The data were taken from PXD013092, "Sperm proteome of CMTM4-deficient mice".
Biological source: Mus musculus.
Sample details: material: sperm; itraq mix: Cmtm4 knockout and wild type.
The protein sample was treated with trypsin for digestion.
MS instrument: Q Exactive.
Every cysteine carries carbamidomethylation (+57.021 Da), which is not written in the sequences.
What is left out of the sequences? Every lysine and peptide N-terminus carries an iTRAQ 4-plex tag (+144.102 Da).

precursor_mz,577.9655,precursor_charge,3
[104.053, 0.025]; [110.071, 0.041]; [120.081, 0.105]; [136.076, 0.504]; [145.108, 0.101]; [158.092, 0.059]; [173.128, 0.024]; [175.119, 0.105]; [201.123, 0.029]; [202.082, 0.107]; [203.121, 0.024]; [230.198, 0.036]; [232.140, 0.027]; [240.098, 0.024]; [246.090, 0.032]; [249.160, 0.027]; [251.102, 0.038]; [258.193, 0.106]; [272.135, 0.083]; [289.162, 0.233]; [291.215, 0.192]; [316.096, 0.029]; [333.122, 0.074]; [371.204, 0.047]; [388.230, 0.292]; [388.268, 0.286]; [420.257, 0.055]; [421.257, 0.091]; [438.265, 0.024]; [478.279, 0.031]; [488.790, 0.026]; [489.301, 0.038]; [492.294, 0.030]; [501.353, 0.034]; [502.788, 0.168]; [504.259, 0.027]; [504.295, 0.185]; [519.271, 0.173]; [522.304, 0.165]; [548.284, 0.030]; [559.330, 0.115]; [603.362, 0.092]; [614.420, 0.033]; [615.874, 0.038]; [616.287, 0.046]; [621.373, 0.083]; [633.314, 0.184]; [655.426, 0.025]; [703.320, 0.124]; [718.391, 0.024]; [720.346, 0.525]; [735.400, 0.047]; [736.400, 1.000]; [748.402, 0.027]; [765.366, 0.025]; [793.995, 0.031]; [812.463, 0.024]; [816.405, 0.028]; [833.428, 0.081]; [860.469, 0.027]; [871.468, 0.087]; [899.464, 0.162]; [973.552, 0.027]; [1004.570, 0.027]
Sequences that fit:
#1 LYTVDYLSNMVGGR, probability 99%
Modifications: only the fixed ones; Calculated mass: 1730.8783 Da; Matched intensity: 75%; Bonds covered: 13 of 13; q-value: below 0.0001; From protein: Bleomycin hydrolase (Blmh, Q8R016); Precursor neutral mass: 1730.875 Da; Stretches of unproven order: none
Peak labels: {"imm(M)": 104.053, "imm(Y)": 136.076, "whole tag": 145.108, "y1-NH3": 158.092, "int TV-CO": 173.128, "y1": 175.119, "int TV": 201.123, "int SN": 202.082, "a1": 230.198, "y2": 232.140, "int NM": 246.090, "b1": 258.193, "y3-NH3": 272.135, "y3": 289.162, "int SNM": 333.122, "y4-NH3": 371.204, "y4": 388.230, "b2": 421.257, "b3-H2O": 504.295, "y5": 519.271, "b3": 522.304, "b4-H2O": 603.362, "y6-NH3": 616.287, "b4": 621.373, "y6": 633.314, "y7-NH3": 703.320, "b5-H2O": 718.391, "y7": 720.346, "b5": 736.400, "y8-NH3": 816.405, "y8": 833.428, "a6": 871.468, "b6": 899.464}